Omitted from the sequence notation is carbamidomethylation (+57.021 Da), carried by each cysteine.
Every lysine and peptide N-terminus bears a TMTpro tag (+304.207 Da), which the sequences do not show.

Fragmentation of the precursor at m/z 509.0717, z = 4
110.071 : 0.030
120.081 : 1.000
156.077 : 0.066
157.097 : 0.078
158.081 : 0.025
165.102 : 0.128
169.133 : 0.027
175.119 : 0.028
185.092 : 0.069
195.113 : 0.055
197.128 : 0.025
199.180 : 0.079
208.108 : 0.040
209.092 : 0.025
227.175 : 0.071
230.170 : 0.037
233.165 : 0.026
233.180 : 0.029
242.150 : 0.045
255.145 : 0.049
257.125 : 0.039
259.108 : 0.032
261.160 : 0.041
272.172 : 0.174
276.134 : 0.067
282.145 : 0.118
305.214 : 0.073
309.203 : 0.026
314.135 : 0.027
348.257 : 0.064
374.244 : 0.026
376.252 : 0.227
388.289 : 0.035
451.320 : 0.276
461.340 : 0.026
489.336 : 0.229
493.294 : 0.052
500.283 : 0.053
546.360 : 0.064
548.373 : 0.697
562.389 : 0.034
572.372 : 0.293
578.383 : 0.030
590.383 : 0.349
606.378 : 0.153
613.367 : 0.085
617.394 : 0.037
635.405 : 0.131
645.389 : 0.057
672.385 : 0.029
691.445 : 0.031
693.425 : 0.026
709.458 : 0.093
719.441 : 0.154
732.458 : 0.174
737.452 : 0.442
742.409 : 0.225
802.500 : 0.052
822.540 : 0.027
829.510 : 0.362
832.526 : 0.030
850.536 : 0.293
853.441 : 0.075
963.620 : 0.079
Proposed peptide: ALTFLLLQPPSPK
ID confidence: very high
Error: -0.2 ppm
Intensity explained: 76%
Cleavages seen: 11 of 12
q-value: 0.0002
From protein: WD repeat-containing protein 7 (Wdr7, Q9ERH3)
Residues: 1176-1188
Precursor neutral mass: 2032.258 Da
Ion assignments: 451.320 = y1+; 548.373 = y2+; 635.405 = y3+; 732.458 = y4+; 829.510 = y5+; 376.252 = b1+; 489.336 = b2+; 590.383 = b3+; 737.452 = b4+; 850.536 = b5+; 963.620 = b6+; 617.394 = y3-H2O+; 309.203 = y3-H2O++; 572.372 = b3-H2O+; 719.441 = b4-H2O+; 832.526 = b5-H2O+; 348.257 = a1+; 461.340 = a2+; 562.389 = a3+; 709.458 = a4+; 822.540 = a5+; 157.097 = int PS-CO; 185.092 = int PS; 195.113 = int PP; 199.180 = int LL-CO; 227.175 = int LL; 233.165 = int FL-CO; 242.150 = int LQ; 261.160 = int FL; 282.145 = int PPS; 374.244 = int FLL; 120.081 = imm F; 305.214 = whole tag

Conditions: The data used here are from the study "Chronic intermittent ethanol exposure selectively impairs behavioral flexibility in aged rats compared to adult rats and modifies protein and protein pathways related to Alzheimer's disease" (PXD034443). Taxon: Rattus norvegicus. The peptides result from digestion with trypsin. Measurements were performed with Q Exactive HF as the instrument.